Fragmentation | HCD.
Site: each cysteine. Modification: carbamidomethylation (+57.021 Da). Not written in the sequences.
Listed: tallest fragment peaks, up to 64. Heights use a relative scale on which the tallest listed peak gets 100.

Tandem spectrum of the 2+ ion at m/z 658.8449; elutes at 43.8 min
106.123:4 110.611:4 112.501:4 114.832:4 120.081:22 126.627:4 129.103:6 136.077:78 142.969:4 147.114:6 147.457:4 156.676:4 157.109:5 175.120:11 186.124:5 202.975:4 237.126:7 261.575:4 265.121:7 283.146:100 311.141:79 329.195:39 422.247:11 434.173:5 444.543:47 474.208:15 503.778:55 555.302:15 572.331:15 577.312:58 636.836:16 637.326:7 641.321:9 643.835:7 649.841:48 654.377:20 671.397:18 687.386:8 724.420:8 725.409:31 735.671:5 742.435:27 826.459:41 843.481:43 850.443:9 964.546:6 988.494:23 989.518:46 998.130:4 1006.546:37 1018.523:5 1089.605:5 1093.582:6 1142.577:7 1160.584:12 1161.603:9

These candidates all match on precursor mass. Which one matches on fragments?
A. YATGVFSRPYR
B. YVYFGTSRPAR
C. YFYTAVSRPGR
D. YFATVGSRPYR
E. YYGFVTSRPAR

Option C. Per candidate, the matched b and y ions number 3 for A, 4 for B, 14 for C, 6 for D and 4 for E.

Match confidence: near certain, 99%
Fragment annotation: 175.120 = y1 +R; 329.195 = y3 +PG; 572.331 = y5 +SR; 671.397 = y6 +V; 742.435 = y7 +A; 843.481 = y8 +T; 422.247 = y8²⁺; 1006.546 = y9 +Y; 503.778 = y9²⁺; 577.312 = y10²⁺ +F; 311.141 = b2 +YF; 474.208 = b3 +Y; 988.494 = b8; 1142.577 = b10 +PG; 157.109 = y1-H2O; 555.302 = y5-NH3; 654.377 = y6-NH3; 724.420 = y7-H2O; 725.409 = y7-NH3; 826.459 = y8-NH3; 989.518 = y9-NH3; 283.146 = a2; 649.841 = precursor-H2O²⁺; 237.126 = internal-YT-CO; 265.121 = internal-YT; 120.081 = imm(F); 136.077 = imm(Y)